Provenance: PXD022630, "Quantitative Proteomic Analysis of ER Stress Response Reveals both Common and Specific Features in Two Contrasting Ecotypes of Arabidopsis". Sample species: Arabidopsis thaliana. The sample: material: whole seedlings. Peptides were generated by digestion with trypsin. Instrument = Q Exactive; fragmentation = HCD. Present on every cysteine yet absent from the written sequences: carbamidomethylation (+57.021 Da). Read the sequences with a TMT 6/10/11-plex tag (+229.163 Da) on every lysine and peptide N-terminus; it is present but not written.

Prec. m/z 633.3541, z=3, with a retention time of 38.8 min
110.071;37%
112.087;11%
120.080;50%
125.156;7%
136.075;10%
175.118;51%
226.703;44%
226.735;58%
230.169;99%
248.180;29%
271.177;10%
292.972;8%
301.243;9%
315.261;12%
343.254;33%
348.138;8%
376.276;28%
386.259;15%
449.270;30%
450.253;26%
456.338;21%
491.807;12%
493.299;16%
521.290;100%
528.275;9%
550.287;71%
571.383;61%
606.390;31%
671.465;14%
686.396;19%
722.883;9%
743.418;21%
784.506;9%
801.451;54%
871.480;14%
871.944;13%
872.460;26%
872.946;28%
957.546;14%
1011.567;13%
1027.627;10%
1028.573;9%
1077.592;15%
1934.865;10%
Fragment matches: 175.118 is y_1; 784.506 is y_7; 1027.627 is y_10; 343.254 is b_1; 456.338 is b_2; 571.383 is b_3; 686.396 is b_4; 743.418 is b_5; 871.480 is b_6; 271.177 is y_2-17; 315.261 is a_1; 112.087 is imm R-17; 230.169 is cleaved tag
Best match: ILDN[+0.9840]GQAGDNVGLLLR (98%)
Bonds covered: 8 of 15; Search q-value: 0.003; Observed mass: 1897.040 Da